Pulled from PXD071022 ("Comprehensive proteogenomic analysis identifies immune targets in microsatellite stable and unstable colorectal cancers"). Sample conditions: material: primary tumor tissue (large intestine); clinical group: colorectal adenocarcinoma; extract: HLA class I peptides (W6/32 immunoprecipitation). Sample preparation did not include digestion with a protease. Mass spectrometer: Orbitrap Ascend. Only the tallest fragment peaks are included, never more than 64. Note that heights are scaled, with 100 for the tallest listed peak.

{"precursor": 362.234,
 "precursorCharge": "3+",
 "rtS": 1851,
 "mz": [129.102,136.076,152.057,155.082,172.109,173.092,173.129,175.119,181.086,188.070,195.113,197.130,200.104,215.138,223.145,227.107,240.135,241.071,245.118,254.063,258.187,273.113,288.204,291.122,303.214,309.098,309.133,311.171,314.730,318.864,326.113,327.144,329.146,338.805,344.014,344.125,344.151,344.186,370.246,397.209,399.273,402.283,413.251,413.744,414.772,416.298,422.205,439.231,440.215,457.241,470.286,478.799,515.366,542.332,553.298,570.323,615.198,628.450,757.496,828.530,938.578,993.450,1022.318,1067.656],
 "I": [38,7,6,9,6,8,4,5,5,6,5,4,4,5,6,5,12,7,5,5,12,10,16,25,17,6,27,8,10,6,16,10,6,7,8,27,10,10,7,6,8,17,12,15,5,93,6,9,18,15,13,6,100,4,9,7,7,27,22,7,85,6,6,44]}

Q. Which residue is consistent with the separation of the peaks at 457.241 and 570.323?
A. Observed difference: 113.082. Matching residue: leucine or isoleucine (L/I). Residue mass: 113.084.

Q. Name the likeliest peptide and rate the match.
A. KQAEIVKRL
Posterior probability: 99%
Competing matches: none

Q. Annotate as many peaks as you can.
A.
| m/z | ion |
|---|---|
| 288.204 | y2 |
| 416.298 | y3 |
| 515.366 | y4 |
| 258.187 | y4++ |
| 628.450 | y5 |
| 314.730 | y5++ |
| 757.496 | y6 |
| 828.530 | y7 |
| 414.772 | y7++ |
| 478.799 | y8++ |
| 457.241 | b4 |
| 570.323 | b5 |
| 399.273 | y3-NH3 |
| 370.246 | y6-H2O++ |
| 938.578 | y8-H2O |
| 470.286 | y8-NH3++ |
| 240.135 | b2-NH3 |
| 311.171 | b3-NH3 |
| 439.231 | b4-H2O |
| 440.215 | b4-NH3 |
| 553.298 | b5-NH3 |
| 542.332 | a5 |
| 172.109 | internal QA-CO |
| 200.104 | internal QA |
| 329.146 | internal QAE |